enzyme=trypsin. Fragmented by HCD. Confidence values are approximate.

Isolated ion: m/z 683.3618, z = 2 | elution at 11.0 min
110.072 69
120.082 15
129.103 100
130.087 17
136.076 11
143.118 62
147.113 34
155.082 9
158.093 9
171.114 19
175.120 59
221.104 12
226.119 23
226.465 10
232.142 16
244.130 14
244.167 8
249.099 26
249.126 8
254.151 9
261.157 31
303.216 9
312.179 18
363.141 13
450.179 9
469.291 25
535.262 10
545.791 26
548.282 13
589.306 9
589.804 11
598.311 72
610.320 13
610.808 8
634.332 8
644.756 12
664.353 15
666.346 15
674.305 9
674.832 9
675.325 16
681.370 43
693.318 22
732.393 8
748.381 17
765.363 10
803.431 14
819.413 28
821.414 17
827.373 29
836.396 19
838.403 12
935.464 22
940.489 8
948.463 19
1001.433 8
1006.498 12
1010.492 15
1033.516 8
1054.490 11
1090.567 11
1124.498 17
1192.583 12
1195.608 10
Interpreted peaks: y1-H2O (129.103), y12++ (598.311), immonium H (110.072), a2 (143.118), y1 (147.113), y2 (261.157), internal APG (226.119), b10 (935.464), b2 (171.114), y1-NH3 (130.087), y2-NH3 (244.130), y8 (803.431), b11 (1006.498), y12-H2O++ 13C (589.804), y12 (1195.608), y12-H2O++ (589.306), y9 (940.489), y7 (732.393), b7 (634.332)
Leading candidate: VAPGTHATEAAVNK
Posterior probability: 99%
Formula: C58H96N18O20 | Theoretical neutral mass: 1364.7048 Da | Error: +3.1 ppm | Intensity explained: 43% | Cleavages seen: 8 of 13 | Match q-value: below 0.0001 | Residues the ladder does not order: V1-A2, P3-T5, T8-A10